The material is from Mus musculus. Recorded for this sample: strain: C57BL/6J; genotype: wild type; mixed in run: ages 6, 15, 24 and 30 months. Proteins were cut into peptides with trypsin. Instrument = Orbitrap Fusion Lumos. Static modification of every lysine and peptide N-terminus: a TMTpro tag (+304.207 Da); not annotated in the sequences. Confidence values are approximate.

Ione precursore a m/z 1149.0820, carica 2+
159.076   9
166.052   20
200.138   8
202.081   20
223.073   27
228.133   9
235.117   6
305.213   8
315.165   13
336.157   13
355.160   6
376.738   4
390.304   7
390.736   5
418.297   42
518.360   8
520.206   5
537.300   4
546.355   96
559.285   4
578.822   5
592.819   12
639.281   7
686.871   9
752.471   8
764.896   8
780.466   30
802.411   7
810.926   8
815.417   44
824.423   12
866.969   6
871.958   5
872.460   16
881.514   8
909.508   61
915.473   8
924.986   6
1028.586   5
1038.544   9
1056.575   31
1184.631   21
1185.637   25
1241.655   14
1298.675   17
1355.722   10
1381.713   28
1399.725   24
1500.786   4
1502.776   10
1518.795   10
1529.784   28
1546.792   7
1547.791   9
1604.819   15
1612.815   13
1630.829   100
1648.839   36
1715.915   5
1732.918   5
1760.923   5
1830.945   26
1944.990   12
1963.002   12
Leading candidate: LQPHEFQGGTFTISNLGM[Oxidation] [secure]
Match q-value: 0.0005 | Source protein: Dihydrolipoyllysine-residue acetyltransferase component of pyruvate dehydrogenase complex, mitochondrial (Dlat, Q8BMF4) | Protein positions: 548-565 | Organism: Mus musculus | Termini: one end was not made by the enzyme | Residues whose order the peaks leave open: P3-H4, S14-N15
Peak labels: 546.355 is b2, 909.508 is b5, 815.417 is b12-18(2+), 418.297 is b1, 1056.575 is b6, 780.466 is b4, 1381.713 is b10-18, 223.073 is y2, 1185.637 is b7 13C, 1399.725 is b10, 1184.631 is b7, 202.081 is int(SN), 166.052 is y1, 1298.675 is b9, 1241.655 is b8, 315.165 is int(ISN), 336.157 is y3, 824.423 is b12(2+), 1518.795 is a11, 1547.791 is b11 13C, 228.133 is int(NL), 159.076 is y2-64, 518.360 is a2, 915.473 is b14-18(2+), 764.896 is b11-18(2+), 200.138 is int(NL-28), 305.213 is whole tag, 881.514 is a5, 752.471 is a4, 1546.792 is b11, 390.304 is a1, 639.281 is int(PHEFQ), 235.117 is int(PH), 1732.918 is a13, 1028.586 is a6, 1760.923 is b13, 520.206 is y5-17, 871.958 is b13-18(2+)